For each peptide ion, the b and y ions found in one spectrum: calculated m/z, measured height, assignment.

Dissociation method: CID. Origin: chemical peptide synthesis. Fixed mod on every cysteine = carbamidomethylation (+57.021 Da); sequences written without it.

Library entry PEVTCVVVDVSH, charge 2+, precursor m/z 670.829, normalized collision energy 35
1015.488:100% <y9>
1114.556:81% <y10>
655.341:77% <y6>
556.273:68% <y5>
457.204:60% <y4>
785.386:47% <b7>
884.455:46% <b8>
914.440:45% <y8>
754.409:41% <y7>
999.482:39% <b9>
326.171:36% <b3>
227.103:34% <b2>
622.303:33% <y11++>
686.318:29% <b6>
557.782:20% <y10++>
427.219:19% <b4>
342.177:18% <y3>
243.109:16% <y2>
587.249:16% <b5>
1098.550:16% <b10>
457.724:15% <y8++>
1185.582:13% <b11>
1243.599:10% <y11>
508.247:6% <y9++>
328.174:5% <y6++>
377.708:5% <y7++>

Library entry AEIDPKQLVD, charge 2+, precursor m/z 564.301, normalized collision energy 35
497.782:100% <b9++>
895.488:23% <b8>
429.198:18% <b4>
448.248:17% <b8++>
814.430:13% <y7>
464.261:12% <y8++>
699.404:12% <y6>
927.515:10% <y8>
201.087:8% <b2>
233.113:6% <y2>
314.171:5% <b3>
526.251:3% <b5>
782.404:3% <b7>
994.557:3% <b9>
350.205:2% <y6++>
654.346:2% <b6>
346.197:1% <y3>
391.706:1% <b7++>
528.782:1% <y9++>

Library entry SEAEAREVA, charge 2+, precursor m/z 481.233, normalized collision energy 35
436.709:100% <b8++>
745.384:25% <y7>
217.082:14% <b2>
773.342:11% <b7>
674.347:10% <y6>
387.175:8% <b7++>
545.304:8% <y5>
417.162:7% <b4>
189.123:6% <y2>
288.119:5% <b3>
437.717:5% <y8++>
373.196:4% <y7++>
644.300:4% <b6>
872.411:4% <b8>
474.267:3% <y4>
322.654:2% <b6++>

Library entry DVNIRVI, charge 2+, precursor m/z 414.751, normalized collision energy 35
614.398:100% <y5>
215.103:36% <b2>
387.271:23% <y3>
697.399:16% <b6>
500.355:15% <y4>
329.146:12% <b3>
598.331:12% <b5>
231.170:10% <y2>
442.230:10% <b4>
307.703:6% <y5++>
349.203:6% <b6++>
132.102:3% <y1>
357.237:2% <y6++>

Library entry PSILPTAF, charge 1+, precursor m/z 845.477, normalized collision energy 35
435.224:100% <y4>
680.398:74% <b7>
548.308:18% <y5>
411.260:16% <b4>
298.176:8% <b3>
609.361:6% <b6>
508.313:5% <b5>
661.392:3% <y6>
338.171:2% <y3>
748.424:1% <y7>

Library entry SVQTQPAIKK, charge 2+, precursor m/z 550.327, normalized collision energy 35
457.277:100% <y8++>
785.488:100% <y7>
556.382:52% <y5>
913.547:41% <y8>
275.208:40% <y2>
825.446:33% <b8>
315.166:29% <b3>
416.214:24% <b4>
684.440:21% <y6>
187.108:17% <b2>
388.292:12% <y3>
506.811:10% <y9++>
477.274:9% <b9++>
953.541:9% <b9>
712.362:7% <b7>
393.248:5% <y7++>
459.329:5% <y4>
544.273:3% <b5>
641.325:3% <b6>

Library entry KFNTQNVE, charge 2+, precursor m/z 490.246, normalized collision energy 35
832.431:100% <b7>
416.719:54% <b7++>
733.363:24% <b6>
148.060:19% <y1>
619.320:13% <b5>
247.129:9% <y2>
361.172:9% <y3>
367.185:9% <b6++>
390.214:8% <b3>
590.278:8% <y5>
704.321:5% <y6>
276.171:3% <b2>
851.389:2% <y7>

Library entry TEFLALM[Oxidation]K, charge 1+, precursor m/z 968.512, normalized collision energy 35
675.371:100% <b6>
738.422:98% <y6>
822.407:90% <b7>
562.287:54% <b5>
478.269:48% <y4>
407.232:33% <y3>
591.353:22% <y5>
294.148:13% <y2>
378.166:11% <b3>
491.250:10% <b4>
867.464:4% <y7>

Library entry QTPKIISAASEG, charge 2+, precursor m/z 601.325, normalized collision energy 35
563.809:100% <b11++>
521.220:78% <y6>
972.536:71% <y10>
910.536:47% <b9>
681.429:38% <b6>
292.114:31% <y3>
486.772:31% <y10++>
230.114:22% <b2>
997.568:22% <b10>
363.151:20% <y4>
499.287:18% <b10++>
839.499:18% <b8>
537.295:16% <y11++>
341.218:11% <b6++>
434.188:11% <y5>
455.261:11% <b4>
455.771:11% <b9++>
568.345:11% <b5>
634.304:11% <y7>
768.461:11% <b7>
875.483:9% <y9>
205.082:7% <y2>
384.734:7% <b7++>
420.253:7% <b8++>
438.245:7% <y9++>
747.388:4% <y8>
327.166:2% <b3>

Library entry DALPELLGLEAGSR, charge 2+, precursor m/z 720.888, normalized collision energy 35
571.314:100% <y11++>
689.358:34% <y7>
1141.621:30% <y11>
752.419:22% <b7>
519.252:11% <y5>
802.442:10% <y8>
627.856:9% <y12++>
922.524:9% <b9>
390.210:8% <y4>
639.335:7% <b6>
632.336:6% <y6>
1051.567:6% <b10>
300.155:5% <b3>
809.440:5% <b8>
1122.604:5% <b11>
319.172:4% <y3>
915.526:3% <y9>
1179.626:3% <b12>
262.151:2% <y2>
526.251:2% <b5>
1266.658:1% <b13>

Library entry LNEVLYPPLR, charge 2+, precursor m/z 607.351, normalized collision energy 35
482.309:100% <y4>
645.372:57% <y5>
732.393:51% <b6>
758.456:43% <y6>
569.329:26% <b5>
456.245:20% <b4>
857.524:13% <y7>
357.177:10% <b3>
986.567:8% <y8>
228.134:7% <b2>
550.809:6% <y9++>
1039.582:4% <b9>
385.256:3% <y3>
926.498:3% <b8>
493.787:2% <y8++>
829.445:2% <b7>
175.119:1% <y1>
429.266:1% <y7++>

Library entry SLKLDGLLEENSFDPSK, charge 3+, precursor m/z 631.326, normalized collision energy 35
781.391:100% <b14++>
331.198:46% <y3>
727.435:41% <b7>
840.519:39% <b8>
593.293:36% <y5>
794.368:35% <y7>
446.225:32% <y4>
606.827:28% <b11++>
549.806:25% <b10++>
680.325:25% <y6>
583.272:21% <y10++>
485.284:20% <b9++>
923.411:20% <y8>
782.380:19% <y14++>
969.562:17% <b9>
650.343:14% <b12++>
873.433:14% <b16++>
420.763:13% <b8++>
1052.453:13% <y9>
723.877:12% <b13++>
846.428:9% <y15++>
462.209:8% <y8++>
526.730:8% <y9++>
557.329:8% <b5>
614.351:8% <b6>
329.218:4% <b3>
442.302:4% <b4>
668.325:4% <y12++>
1098.604:4% <b10>
234.145:3% <y2>
397.688:3% <y7++>
364.221:2% <b7++>
725.838:2% <y13++>
829.917:2% <b15++>
201.123:1% <b2>